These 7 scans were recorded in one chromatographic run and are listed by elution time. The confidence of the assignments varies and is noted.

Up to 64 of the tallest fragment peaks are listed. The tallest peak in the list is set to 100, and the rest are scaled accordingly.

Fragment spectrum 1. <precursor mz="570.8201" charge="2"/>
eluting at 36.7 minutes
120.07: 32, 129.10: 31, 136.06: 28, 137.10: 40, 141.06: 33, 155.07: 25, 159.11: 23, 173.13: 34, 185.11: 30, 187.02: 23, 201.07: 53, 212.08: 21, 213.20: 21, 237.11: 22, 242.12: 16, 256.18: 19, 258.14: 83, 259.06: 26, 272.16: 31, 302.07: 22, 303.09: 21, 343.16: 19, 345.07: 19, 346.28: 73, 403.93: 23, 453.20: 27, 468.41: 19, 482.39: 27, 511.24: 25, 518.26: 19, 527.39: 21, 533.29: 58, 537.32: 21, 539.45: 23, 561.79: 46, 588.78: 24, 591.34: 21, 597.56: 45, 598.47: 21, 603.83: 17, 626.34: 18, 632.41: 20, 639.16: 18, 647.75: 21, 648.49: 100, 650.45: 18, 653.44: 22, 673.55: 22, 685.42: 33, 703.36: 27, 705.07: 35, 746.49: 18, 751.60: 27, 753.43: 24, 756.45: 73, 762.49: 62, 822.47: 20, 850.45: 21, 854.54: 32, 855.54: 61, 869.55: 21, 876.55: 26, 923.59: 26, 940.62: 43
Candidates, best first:
- AEALASAIASTK(+8) (confidence 99%)
Share of listed intensity explained: 25%
Protein match: Armadillo repeat-containing protein 1 (ARMC1, Q9NVT9)
Neutral mass: 1139.626 Da
Ion assignments: 756.45 -> y8 | 201.07 -> b2 | 561.79 -> p-H2O²⁺ | 940.62 -> y10 | 137.10 -> y1-H2O | 173.13 -> a2 | 685.42 -> y7 | 272.16 -> b3 | 923.59 -> y10-NH3 | 155.07 -> y1 | 869.55 -> y9 | 527.39 -> y5 | 343.16 -> y3 | 256.18 -> y2

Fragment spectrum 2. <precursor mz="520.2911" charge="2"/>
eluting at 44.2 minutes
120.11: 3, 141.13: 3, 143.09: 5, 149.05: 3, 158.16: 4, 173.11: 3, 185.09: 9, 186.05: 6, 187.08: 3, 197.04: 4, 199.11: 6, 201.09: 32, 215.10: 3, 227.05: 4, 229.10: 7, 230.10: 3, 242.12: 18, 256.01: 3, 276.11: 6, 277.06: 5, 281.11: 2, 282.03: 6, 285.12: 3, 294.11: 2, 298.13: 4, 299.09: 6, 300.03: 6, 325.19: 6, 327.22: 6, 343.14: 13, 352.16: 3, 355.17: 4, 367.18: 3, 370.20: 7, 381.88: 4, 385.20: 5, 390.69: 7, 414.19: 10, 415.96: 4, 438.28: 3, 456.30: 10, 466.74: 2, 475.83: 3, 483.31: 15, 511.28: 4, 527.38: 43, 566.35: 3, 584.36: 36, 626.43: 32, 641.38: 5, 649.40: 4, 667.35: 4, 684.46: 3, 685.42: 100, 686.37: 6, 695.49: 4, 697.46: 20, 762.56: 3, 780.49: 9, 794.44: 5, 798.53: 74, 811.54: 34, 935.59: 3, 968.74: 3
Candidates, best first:
- DINAVAASLR(+10) (confidence 99%)
Share of listed intensity explained: 41%
Protein match: eIF5-mimic protein 2 (BZW1, Q7L1Q6)
Neutral mass: 1038.568 Da
Ion assignments: 527.38 -> y5 | 584.36 -> b6 | 811.54 -> y8 | 626.43 -> y6 | 201.09 -> a2 | 697.46 -> y7 | 343.14 -> b3 | 456.30 -> y4 | 414.19 -> b4 | 185.09 -> y1 | 229.10 -> b2 | 325.19 -> b3-H2O | 794.44 -> y8-NH3 | 385.20 -> y3 | 438.28 -> y4-H2O | 566.35 -> b6-H2O

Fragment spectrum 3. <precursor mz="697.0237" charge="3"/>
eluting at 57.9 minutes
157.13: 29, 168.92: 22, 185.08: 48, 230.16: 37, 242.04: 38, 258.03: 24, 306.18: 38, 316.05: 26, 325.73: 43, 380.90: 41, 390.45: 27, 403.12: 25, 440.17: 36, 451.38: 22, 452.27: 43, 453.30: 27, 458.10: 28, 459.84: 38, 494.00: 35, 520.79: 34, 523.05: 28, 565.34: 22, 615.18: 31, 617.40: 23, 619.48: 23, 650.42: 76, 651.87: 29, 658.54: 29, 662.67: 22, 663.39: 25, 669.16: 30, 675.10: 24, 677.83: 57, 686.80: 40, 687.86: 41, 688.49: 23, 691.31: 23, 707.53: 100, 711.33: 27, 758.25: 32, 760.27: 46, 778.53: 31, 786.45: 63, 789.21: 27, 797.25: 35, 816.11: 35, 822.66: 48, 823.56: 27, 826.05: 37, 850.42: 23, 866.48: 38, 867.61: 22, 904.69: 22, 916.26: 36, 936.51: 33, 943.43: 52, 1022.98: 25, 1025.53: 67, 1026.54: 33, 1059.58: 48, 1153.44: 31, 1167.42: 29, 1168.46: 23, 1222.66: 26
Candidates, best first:
- ISMSHEEEPLGTAGPLALAR(+10) (confidence 90%)
Share of listed intensity explained: 24%
Protein match: Mannose-1-phosphate guanylyltransferase catalytic subunit beta (GMPPB, Q9Y5P6)
Neutral mass: 2088.049 Da
Ion assignments: 707.53 -> y7 | 650.42 -> y6 | 943.43 -> b8 | 185.08 -> y1 | 325.73 -> y6²⁺ | 440.17 -> y4 | 520.79 -> b9²⁺ | 936.51 -> y10 | 1153.44 -> b10 | 778.53 -> y8 | 711.33 -> b14-H2O²⁺ | 691.31 -> p-H2O³⁺

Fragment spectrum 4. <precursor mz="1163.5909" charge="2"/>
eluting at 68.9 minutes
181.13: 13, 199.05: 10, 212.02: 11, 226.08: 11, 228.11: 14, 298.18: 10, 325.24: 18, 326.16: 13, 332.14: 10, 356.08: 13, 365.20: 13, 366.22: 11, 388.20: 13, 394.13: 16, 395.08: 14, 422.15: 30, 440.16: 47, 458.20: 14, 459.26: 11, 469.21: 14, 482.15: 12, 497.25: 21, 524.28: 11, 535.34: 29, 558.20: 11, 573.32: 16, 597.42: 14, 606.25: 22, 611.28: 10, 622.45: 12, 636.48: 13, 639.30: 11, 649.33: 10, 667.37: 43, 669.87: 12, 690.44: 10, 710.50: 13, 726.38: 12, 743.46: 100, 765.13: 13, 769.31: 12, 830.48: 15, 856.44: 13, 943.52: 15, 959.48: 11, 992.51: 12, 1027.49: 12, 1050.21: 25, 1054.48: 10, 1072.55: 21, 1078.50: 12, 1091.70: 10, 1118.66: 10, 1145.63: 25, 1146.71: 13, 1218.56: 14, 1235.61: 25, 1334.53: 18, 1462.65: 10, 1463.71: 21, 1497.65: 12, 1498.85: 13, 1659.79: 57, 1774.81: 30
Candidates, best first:
- (cam)-LGPGGLDPVEVYESLPEELQK (confidence 70%)
- something unlisted (confidence 30%)
Neutral mass: 2325.167 Da
Ion assignments: 743.46 -> y6 | 1659.79 -> y14 | 667.37 -> b7 | 1774.81 -> y15 | 1050.21 -> y19²⁺ | 1235.61 -> y10 | 1463.71 -> y12 | 1072.55 -> y9 | 325.24 -> b3 | 1334.53 -> y11 | 830.48 -> y14²⁺ | 943.52 -> y8 | 228.11 -> b2 | 1218.56 -> y10-NH3 | 856.44 -> y7 | 365.20 -> b4-NH3 | 388.20 -> y3 | 1078.50 -> y20²⁺ | 726.38 -> y6-NH3 | 992.51 -> b10 | 524.28 -> a6 | 639.30 -> a7 | 1054.48 -> y9-H2O | 1091.70 -> b11 | 649.33 -> b7-H2O

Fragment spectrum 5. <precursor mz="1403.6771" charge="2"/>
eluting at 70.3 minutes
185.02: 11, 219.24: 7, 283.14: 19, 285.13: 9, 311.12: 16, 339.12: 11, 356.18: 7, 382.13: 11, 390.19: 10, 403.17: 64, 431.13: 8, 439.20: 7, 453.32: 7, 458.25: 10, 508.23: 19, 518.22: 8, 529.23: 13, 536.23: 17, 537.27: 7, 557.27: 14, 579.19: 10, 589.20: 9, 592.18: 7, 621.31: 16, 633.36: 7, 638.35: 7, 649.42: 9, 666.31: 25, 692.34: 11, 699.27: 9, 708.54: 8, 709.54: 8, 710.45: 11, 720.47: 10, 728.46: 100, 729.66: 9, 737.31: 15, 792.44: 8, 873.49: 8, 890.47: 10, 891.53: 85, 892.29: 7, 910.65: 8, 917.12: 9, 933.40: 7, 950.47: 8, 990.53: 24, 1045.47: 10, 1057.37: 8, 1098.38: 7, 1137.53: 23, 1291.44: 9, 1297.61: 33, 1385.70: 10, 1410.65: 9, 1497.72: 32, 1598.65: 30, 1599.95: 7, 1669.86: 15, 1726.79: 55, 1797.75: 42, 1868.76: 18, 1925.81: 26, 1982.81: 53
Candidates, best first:
- YFAGNLASGGAAGATSLC(cam)FVYPLDFAR(+10) (confidence 99%)
Share of listed intensity explained: 75%
Neutral mass: 2805.340 Da
Ion assignments: 728.46 -> y6 | 891.53 -> y7 | 403.17 -> y3 | 1726.79 -> y15 | 1982.81 -> y19 | 1797.75 -> y16 | 1297.61 -> y10 | 1497.72 -> y12 | 1598.65 -> y13 | 1925.81 -> y18 | 666.31 -> b6 | 990.53 -> y8 | 1137.53 -> y9 or b13 | 283.14 -> a2 | 1868.76 -> y17 | 536.23 -> b5-NH3 | 311.12 -> b2 | 1669.86 -> y14 or b18 | 737.31 -> b7 | 710.45 -> y6-H2O | 185.02 -> y1 | 382.13 -> b3 | 720.47 -> b7-NH3 | 890.47 -> y16-H2O²⁺ | 1410.65 -> y11 | 729.66 -> y6 M+1 | 649.42 -> b6-NH3 | 1291.44 -> b15-H2O | 873.49 -> y7-H2O | 910.65 -> a10 | 518.22 -> y4 | 439.20 -> b4 | 537.27 -> b5-NH3 M+1 | 638.35 -> a6

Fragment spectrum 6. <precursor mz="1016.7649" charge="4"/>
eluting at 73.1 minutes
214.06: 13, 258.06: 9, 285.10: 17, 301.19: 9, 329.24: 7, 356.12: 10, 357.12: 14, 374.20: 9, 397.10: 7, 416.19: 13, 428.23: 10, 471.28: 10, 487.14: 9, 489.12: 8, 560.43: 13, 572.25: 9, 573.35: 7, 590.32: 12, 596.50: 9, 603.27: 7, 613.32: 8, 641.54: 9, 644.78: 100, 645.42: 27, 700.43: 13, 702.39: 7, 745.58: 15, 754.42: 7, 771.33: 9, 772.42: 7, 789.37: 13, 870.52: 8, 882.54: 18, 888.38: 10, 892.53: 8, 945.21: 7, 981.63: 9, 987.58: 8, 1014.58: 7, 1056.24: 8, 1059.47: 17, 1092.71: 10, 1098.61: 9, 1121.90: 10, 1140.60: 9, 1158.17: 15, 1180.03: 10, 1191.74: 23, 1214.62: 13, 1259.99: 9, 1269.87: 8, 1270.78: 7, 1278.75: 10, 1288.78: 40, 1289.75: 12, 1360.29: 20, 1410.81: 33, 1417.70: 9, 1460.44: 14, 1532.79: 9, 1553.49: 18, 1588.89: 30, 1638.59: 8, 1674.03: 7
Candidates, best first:
- SGSAADTQAVADAVTYQLGFHSIELNEPPLVHTAASLFK(+8) (confidence 99%)
Share of listed intensity explained: 63%
Protein match: Proteasome subunit beta type-6 (PSMB6, P28072)
Neutral mass: 4063.030 Da
Ion assignments: 644.78 -> y12²⁺ | 1288.78 -> y12 | 1410.81 -> y25²⁺ | 1588.89 -> y29²⁺ | 1191.74 -> y11 | 1360.29 -> y24²⁺ | 882.54 -> y8 | 1553.49 -> y28²⁺ | 1158.17 -> y21²⁺ | 745.58 -> y7 | 1460.44 -> y26²⁺ | 1214.62 -> y22²⁺ | 789.37 -> b9 | 214.06 -> b3-H2O | 1289.75 -> y12 M+1 | 590.32 -> b7 | 1278.75 -> y23²⁺ | 1092.71 -> y30³⁺ | 888.38 -> b10 | 356.12 -> b5-H2O | 374.20 -> b5 | 981.63 -> y9 | 596.50 -> y11²⁺ | 771.33 -> b9-H2O | 572.25 -> b7-H2O | 1417.70 -> y13 | 1638.59 -> y30²⁺ | 870.52 -> b10-H2O | 1269.87 -> y23-H2O²⁺ | 1056.24 -> y19²⁺ | 489.12 -> b6 | 987.58 -> y18²⁺ | 1674.03 -> y31²⁺

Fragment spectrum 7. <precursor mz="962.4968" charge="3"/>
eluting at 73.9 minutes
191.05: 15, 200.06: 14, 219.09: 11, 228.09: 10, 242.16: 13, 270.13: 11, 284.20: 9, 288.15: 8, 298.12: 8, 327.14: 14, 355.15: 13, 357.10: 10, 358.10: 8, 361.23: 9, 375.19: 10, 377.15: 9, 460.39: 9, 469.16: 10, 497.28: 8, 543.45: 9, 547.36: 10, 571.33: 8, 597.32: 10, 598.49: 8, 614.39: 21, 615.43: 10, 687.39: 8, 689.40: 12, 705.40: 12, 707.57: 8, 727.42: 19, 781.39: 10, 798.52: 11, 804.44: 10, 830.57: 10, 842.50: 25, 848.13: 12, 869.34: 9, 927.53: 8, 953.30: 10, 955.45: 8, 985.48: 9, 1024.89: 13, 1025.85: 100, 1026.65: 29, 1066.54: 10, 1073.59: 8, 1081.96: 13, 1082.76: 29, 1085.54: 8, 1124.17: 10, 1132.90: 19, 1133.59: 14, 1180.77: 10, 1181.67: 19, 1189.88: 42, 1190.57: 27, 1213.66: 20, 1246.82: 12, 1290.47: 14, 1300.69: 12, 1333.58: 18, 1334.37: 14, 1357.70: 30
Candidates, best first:
- NLVSEAIAAGIFNDLGSGSNIDLC(cam)VISK(+8) (confidence 99%)
Share of listed intensity explained: 23%
Protein match: Proteasome subunit beta type-7 (PSMB7, Q99436)
Neutral mass: 2884.469 Da
Ion assignments: 1357.70 -> y13 | 842.50 -> y7 | 614.39 -> y5 | 1213.66 -> y11 | 727.42 -> y6 or b7 | 327.14 -> b3 | 242.16 -> y2 | 1300.69 -> y12 or b13 | 798.52 -> b8 | 597.32 -> b6-NH3 or y5-NH3 | 781.39 -> b8-NH3 | 228.09 -> b2 | 615.43 -> y5 M+1 | 955.45 -> y8

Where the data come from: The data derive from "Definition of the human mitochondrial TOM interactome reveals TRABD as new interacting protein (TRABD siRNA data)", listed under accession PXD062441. Sample species: Homo sapiens. Recorded for this sample: strain: HEK293 Flp-In T-REx; material: whole cell lysate; medium: SILAC DMEM high glucose with 10% dialyzed FBS; time: 72 h after siRNA transfection; silac mix: TRABD siRNA versus non-targeting siRNA. The proteins underwent trypsin digestion. These are HCD spectra acquired on Orbitrap Ascend. Fragments were measured at unit resolution, so match them within 0.5 m/z.